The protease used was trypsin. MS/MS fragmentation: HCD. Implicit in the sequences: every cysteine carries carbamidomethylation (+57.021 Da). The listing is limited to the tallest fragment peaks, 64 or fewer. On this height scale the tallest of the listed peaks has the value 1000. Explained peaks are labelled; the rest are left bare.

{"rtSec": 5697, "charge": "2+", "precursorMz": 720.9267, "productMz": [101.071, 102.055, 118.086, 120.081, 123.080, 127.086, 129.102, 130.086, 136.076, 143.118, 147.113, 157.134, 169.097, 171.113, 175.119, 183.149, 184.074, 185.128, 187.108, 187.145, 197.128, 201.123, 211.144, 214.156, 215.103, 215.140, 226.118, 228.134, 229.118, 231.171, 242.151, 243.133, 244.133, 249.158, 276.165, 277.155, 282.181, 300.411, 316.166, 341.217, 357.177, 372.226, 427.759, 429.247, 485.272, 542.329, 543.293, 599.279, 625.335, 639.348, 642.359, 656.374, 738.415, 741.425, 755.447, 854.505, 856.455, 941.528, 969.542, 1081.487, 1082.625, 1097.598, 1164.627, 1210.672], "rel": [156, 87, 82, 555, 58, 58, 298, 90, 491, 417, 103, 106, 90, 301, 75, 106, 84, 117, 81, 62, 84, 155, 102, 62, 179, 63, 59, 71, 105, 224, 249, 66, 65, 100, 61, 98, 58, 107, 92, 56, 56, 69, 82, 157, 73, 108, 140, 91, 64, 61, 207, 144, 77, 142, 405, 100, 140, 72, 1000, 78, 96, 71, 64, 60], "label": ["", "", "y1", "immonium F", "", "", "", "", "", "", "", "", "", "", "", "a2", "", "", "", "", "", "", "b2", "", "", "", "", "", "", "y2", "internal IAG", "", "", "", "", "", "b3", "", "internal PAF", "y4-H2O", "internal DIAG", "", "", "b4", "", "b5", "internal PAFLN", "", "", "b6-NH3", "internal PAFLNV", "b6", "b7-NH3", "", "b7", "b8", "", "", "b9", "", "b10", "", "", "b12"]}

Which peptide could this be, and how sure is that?
1. IPAFLNVVDIAGLV, confident

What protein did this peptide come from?
Obg-like ATPase 1 (OLA1, Q9NTK5, Homo sapiens), residues 84 to 97; it is shared, with other genes numbering 2.

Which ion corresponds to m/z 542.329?
Peak at m/z 542.329, assigned b5: the first 5 residues (IPAFL), charge 1+.

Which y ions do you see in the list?
y1 and y2.